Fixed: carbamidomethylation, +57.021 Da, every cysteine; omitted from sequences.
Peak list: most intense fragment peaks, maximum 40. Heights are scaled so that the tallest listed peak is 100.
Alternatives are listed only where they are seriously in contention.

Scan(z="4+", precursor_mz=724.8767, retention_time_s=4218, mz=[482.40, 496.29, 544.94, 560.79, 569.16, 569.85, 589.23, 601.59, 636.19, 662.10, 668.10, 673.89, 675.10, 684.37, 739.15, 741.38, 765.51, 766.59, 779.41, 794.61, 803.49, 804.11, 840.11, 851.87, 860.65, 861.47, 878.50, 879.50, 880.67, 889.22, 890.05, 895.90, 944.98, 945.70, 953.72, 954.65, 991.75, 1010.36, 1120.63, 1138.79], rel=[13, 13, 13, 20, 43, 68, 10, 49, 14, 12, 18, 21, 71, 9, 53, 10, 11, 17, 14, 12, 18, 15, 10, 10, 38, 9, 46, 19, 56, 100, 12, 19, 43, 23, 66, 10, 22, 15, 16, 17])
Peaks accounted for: 991.75 = y9, 804.11 = y14 2+, 889.22 = y16 2+, 895.90 = b16 2+, 953.72 = b17 2+, 739.15 = y13 2+ or y20-H2O 3+
Assignment: LGEHNINVLEGNEQ(-17.03)FIDAANIIKHPK
P(correct): 0.25
Observed mass: 2895.478 Da

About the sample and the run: The study's record names Mus musculus and Rattus norvegicus. Sample details: material: brain membrane fraction; genotype: HA-NLGN1 knock-in; treatment: affinity purification with anti-HA-NLGN1; method: Orbitrap Elite, CID top10. Enzyme used for proteolysis: trypsin. Fragmentation was done with CID. Expect fragment mass errors of up to 0.5 m/z.